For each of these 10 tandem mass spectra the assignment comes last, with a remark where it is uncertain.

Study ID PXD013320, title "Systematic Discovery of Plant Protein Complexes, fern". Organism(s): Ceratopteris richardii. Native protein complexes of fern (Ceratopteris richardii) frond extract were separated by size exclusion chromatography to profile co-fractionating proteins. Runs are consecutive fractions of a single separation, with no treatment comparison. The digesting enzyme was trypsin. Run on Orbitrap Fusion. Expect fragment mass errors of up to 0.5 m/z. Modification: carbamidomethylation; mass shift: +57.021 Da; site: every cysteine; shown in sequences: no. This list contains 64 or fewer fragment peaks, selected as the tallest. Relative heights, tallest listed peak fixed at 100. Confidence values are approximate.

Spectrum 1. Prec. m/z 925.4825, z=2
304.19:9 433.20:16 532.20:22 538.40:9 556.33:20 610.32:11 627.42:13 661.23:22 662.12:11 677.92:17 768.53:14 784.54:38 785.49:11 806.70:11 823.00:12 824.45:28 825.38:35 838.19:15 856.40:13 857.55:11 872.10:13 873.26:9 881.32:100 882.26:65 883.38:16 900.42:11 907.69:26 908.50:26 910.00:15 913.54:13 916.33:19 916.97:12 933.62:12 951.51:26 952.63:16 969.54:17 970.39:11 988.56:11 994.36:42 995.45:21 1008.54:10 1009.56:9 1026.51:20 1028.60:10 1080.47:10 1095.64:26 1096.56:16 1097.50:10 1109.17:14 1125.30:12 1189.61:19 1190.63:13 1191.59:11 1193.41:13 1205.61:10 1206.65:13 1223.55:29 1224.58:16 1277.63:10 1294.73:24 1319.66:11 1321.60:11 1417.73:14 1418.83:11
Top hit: SIIELAQTLGYEVEER 0.99
Matched intensity: 61%; Observed mass: 1848.950 Da
Annotation: 304.19 y2+, 433.20 y3+, 532.20 y4+, 661.23 y5+, 824.45 y6+, 881.32 y7+, 994.36 y8+, 1095.64 y9+, 1223.55 y10+, 1294.73 y11+, 825.38 y14++, 556.33 b5+, 627.42 b6+, 856.40 b8+, 969.54 b9+, 1026.51 b10+, 1189.61 b11+, 1417.73 b13+, 951.51 b9-H2O+, 1008.54 b10-H2O+, 916.33 prec-H2O++, 662.12 y5+ M+1, 882.26 y7+ M+1, 952.63 b9-H2O+ M+1, 970.39 b9+ M+1, 995.45 y8+ M+1, 1096.56 y9+ M+1, 1190.63 b11+ M+1, 1224.58 y10+ M+1, 1418.83 b13+ M+1

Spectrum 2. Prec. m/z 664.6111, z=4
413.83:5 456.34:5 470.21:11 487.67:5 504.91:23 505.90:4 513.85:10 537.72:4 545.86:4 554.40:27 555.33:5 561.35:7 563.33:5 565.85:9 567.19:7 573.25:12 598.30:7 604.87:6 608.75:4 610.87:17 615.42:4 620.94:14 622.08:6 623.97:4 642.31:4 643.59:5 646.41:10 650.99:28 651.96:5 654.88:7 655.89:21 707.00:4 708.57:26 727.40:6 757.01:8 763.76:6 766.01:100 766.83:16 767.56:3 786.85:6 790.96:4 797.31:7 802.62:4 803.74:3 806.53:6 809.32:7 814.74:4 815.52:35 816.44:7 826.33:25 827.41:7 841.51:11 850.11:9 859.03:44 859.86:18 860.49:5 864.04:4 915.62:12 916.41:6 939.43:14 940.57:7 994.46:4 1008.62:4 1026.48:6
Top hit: SGEEKPVVISVDDGIRPGTTLASLSK 0.90
Matched intensity: 59%; Observed mass: 2654.415 Da
Annotation: 565.85 y11++, 650.99 y13++, 708.57 y14++, 766.01 y15++, 815.52 y16++, 859.03 y17++, 573.25 y17+++, 915.62 y18++, 610.87 y18+++, 727.40 b7+, 826.33 b8+, 939.43 b9+, 470.21 b9++, 1026.48 b10+, 513.85 b10++, 620.94 b12++, 841.51 b16++, 646.41 b19+++, 757.01 y15-H2O++, 850.11 y17-H2O++, 827.41 b8+ M+1, 940.57 b9+ M+1

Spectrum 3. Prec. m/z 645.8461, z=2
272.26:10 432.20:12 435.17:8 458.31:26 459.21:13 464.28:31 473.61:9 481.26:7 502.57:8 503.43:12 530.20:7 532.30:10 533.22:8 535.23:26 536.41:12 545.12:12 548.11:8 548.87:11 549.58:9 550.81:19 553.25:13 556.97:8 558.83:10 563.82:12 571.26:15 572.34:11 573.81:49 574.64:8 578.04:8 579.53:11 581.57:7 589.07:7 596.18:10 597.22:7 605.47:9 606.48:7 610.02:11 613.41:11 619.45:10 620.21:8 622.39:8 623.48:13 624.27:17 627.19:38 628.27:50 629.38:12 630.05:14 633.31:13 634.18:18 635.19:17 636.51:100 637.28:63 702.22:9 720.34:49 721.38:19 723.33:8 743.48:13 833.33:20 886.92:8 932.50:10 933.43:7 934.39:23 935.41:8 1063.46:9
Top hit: IGSVTIATNMAGR 0.90
Matched intensity: 31%; Observed mass: 1289.678 Da
Annotation: 548.11 y5+, 720.34 y7+, 833.33 y8+, 934.39 y9+, 458.31 b5+, 571.26 b6+, 743.48 b8+, 530.20 y5-H2O+, 553.25 b6-H2O+, 624.27 b7-H2O+, 636.51 prec-H2O++, 721.38 y7+ M+1, 935.41 y9+ M+1

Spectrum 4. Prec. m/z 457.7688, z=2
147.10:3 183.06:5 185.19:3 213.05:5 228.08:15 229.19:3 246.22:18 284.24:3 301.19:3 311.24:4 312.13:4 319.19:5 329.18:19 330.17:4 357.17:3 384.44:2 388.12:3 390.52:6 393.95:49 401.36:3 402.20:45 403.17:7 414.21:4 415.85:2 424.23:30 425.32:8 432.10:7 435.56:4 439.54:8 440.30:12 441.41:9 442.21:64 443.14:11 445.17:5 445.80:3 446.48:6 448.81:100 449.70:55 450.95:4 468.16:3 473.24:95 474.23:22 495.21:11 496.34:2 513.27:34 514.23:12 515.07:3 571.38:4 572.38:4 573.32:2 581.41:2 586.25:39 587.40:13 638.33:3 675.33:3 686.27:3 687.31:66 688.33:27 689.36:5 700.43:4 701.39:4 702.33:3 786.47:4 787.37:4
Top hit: GAVTIAPSAK 0.99
Matched intensity: 75%; Observed mass: 913.523 Da
Annotation: 147.10 y1+, 402.20 y4+, 473.24 y5+, 586.25 y6+, 687.31 y7+, 786.47 y8+, 393.95 y8++, 228.08 b3+, 329.18 b4+, 442.21 b5+, 513.27 b6+, 424.23 b5-H2O+, 495.21 b6-H2O+, 301.19 a4+, 414.21 a5+, 448.81 prec-H2O++, 403.17 y4+ M+1, 425.32 b5-H2O+ M+1, 443.14 b5+ M+1, 474.23 y5+ M+1, 496.34 b6-H2O+ M+1, 514.23 b6+ M+1, 587.40 y6+ M+1, 688.33 y7+ M+1

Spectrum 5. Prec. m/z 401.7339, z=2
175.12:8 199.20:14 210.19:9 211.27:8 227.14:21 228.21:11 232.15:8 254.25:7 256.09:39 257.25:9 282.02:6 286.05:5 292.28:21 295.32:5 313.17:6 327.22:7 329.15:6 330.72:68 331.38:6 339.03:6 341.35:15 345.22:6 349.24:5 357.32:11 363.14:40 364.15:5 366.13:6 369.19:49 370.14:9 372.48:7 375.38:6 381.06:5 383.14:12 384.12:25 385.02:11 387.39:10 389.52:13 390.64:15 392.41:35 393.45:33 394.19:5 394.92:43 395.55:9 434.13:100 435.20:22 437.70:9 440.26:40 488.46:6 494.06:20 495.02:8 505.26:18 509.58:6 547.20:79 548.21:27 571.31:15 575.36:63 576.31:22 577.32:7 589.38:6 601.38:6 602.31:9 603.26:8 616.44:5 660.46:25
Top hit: AAILAMGR 0.99
Matched intensity: 51%; Observed mass: 801.453 Da
Annotation: 175.12 y1+, 232.15 y2+, 363.14 y3+, 434.13 y4+, 547.20 y5+, 660.46 y6+, 330.72 y6++, 366.13 y7++, 256.09 b3+, 369.19 b4+, 440.26 b5+, 571.31 b6+, 345.22 y3-H2O+, 392.41 prec-H2O++, 364.15 y3+ M+1, 370.14 b4+ M+1, 435.20 y4+ M+1, 548.21 y5+ M+1

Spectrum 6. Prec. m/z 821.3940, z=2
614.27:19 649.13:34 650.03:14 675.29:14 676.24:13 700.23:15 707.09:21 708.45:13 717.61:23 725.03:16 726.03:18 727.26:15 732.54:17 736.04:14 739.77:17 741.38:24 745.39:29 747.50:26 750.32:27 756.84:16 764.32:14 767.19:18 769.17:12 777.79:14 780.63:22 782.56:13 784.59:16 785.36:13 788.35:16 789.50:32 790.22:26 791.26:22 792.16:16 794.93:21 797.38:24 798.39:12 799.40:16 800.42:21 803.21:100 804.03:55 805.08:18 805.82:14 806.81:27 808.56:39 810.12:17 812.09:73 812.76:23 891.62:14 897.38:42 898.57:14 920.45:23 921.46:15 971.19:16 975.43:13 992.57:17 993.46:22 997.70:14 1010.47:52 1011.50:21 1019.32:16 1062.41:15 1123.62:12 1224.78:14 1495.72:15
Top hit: DCAATILFTSENATK 0.99
Matched intensity: 28%; Observed mass: 1640.773 Da
Annotation: 649.13 y6+, 750.32 y7+, 897.38 y8+, 1010.47 y9+, 1123.62 y10+, 745.39 b7+, 993.46 b9+, 1495.72 b14+, 614.27 b6-H2O+, 975.43 b9-H2O+, 1062.41 b10-H2O+, 812.09 prec-H2O++, 650.03 y6+ M+1, 898.57 y8+ M+1, 1011.50 y9+ M+1

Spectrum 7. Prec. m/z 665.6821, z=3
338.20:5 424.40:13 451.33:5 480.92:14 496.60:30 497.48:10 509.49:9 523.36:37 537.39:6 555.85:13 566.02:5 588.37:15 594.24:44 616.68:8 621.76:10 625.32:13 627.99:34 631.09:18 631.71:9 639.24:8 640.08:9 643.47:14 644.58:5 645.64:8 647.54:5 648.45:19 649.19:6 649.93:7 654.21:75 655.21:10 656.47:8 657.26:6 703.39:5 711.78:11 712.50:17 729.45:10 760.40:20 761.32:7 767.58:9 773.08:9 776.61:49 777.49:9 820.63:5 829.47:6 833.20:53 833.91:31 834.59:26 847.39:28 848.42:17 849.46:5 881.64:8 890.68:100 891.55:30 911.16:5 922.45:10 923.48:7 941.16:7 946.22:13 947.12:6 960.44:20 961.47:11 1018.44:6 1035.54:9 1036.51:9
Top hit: NTDIEHVLILSGDHLYR 0.90; alternatively NSEIEHVIILSGDHLYR 0.05
Different peptides fit this precursor.
Matched intensity: 52%; Observed mass: 1994.024 Da
Annotation, taking the likeliest candidate: 338.20 y2+, 451.33 y3+, 588.37 y4+, 703.39 y5+, 760.40 y6+, 847.39 y7+, 424.40 y7++, 960.44 y8+, 480.92 y8++, 537.39 y9++, 643.47 y11++, 711.78 y12++, 776.61 y13++, 833.20 y14++, 555.85 y14+++, 890.68 y15++, 941.16 y16++, 627.99 y16+++, 922.45 b8+, 1035.54 b9+, 773.08 b14++, 911.16 b16++, 566.02 b10-H2O++, 820.63 b15-H2O++, 594.24 y10++ or y15+++, 761.32 y6+ M+1, 848.42 y7+ M+1, 923.48 b8+ M+1, 961.47 y8+ M+1

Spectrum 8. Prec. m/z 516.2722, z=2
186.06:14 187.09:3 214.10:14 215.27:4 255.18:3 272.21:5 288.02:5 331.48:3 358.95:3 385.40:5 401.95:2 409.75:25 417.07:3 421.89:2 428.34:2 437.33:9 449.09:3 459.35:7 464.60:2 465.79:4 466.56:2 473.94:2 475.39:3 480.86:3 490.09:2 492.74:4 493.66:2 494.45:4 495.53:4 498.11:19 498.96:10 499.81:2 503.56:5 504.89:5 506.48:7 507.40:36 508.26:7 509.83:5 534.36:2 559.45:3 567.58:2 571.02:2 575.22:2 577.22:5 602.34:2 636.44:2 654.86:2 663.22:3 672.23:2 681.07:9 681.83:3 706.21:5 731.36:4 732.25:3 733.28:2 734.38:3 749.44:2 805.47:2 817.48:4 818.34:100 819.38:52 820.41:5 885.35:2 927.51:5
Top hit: NVSEENVLK 0.99
Matched intensity: 53%; Observed mass: 1030.530 Da
Annotation: 602.34 y5+, 731.36 y6+, 818.34 y7+, 409.75 y7++, 214.10 b2+, 885.35 b8+, 186.06 a2+, 507.40 prec-H2O++, 819.38 y7+ M+1

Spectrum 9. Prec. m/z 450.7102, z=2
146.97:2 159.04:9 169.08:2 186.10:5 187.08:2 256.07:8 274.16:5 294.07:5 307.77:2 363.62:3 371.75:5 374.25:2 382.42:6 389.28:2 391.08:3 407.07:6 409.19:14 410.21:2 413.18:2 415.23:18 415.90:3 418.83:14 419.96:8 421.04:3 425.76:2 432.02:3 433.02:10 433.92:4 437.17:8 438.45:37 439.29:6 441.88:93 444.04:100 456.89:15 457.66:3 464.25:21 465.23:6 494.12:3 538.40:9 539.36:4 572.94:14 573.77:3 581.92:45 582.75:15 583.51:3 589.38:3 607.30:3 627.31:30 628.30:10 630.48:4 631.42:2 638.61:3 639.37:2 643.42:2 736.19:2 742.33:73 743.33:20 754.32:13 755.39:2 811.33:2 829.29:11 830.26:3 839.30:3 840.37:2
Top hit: ASDYGLM(ox)K 0.99
Matched intensity: 51%; Observed mass: 899.406 Da
Annotation: 146.97 y1+, 294.07 y2+, 464.25 y4+, 627.31 y5+, 742.33 y6+, 371.75 y6++, 829.29 y7+, 415.23 y7++, 159.04 b2+, 274.16 b3+, 437.17 b4+, 494.12 b5+, 607.30 b6+, 754.32 b7+, 811.33 y7-H2O+, 256.07 b3-H2O+, 589.38 b6-H2O+, 409.19 a4+, 441.88 prec-H2O++, 465.23 y4+ M+1, 628.30 y5+ M+1, 743.33 y6+ M+1, 755.39 b7+ M+1, 830.26 y7+ M+1

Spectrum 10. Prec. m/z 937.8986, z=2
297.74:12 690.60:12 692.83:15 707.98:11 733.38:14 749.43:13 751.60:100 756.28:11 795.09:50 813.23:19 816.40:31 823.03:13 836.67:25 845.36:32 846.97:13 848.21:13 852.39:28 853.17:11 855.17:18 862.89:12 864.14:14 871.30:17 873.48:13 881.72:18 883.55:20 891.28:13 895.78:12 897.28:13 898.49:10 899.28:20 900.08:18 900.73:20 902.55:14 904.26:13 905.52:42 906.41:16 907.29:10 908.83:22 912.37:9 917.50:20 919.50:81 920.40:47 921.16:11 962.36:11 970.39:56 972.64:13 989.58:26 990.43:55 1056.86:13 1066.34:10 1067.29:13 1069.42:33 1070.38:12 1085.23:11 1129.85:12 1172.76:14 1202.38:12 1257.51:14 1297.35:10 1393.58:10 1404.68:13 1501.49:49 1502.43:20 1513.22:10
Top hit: GQTSPM(ox)GMVSEEDFSTR 0.80; alternatively GQTSPMGM(ox)VSEEDFSTR 0.20
Same sequence; the site is what is uncertain.
Observed mass: 1873.783 Da
Annotation, taking the likeliest candidate: 883.55 y7+, 970.39 y8+, 1069.42 y9+, 1257.51 y11+, 1404.68 y12+, 1501.49 y13+, 751.60 y13++, 795.09 y14++, 845.36 y15++, 905.52 b9+, 906.41 b9+ M+1, 1070.38 y9+ M+1, 1502.43 y13+ M+1